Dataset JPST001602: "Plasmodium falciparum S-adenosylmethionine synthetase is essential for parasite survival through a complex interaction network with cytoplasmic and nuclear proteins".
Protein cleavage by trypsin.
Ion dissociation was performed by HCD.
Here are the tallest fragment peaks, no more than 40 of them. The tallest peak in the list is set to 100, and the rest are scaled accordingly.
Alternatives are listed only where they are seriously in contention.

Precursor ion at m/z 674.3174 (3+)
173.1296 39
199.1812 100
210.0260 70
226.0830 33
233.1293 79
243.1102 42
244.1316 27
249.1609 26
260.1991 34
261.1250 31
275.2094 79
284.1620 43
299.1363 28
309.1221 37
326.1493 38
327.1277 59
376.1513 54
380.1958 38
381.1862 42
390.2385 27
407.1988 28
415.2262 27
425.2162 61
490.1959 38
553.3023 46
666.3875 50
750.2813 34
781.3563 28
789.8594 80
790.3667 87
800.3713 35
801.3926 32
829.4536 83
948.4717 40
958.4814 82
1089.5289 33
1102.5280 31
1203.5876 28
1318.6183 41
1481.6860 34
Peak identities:
y2+ +KK: 275.2094
y3+ +D: 390.2385
y4+ +Y: 553.3023
y5+ +L: 666.3875
y6+ +Y: 829.4536
y6++: 415.2262
y7+ +E: 958.4814
y8+ +M: 1089.5289
y9+ +N: 1203.5876
y10+ +D: 1318.6183
y11+ +Y: 1481.6860
y12++ +P: 789.8594
b2+ +QN: 243.1102
y12-NH3++: 781.3563
b2-NH3+: 226.0830
b3-H2O+: 326.1493
b3-NH3+: 327.1277
b4-H2O+: 425.2162
b7-H2O+: 800.3713
internal PY-CO: 233.1293
internal DK: 244.1316
internal PY: 261.1250
internal PYD: 376.1513
internal YDK: 407.1988
internal PYDN: 490.1959
internal PYDNME: 750.2813
y12++ iso1: 790.3667
Peptide call: QNTVPYDNMEYLYDKK
How sure: 0.99
Molecular formula: C90H133N21O30S; Calculated mass: 2019.9248 Da; Precursor error: +2.8 ppm; Bonds covered: 12 of 15; Neutral mass: 2019.930 Da; Residues the ladder does not order: Q1-N2, T3-V4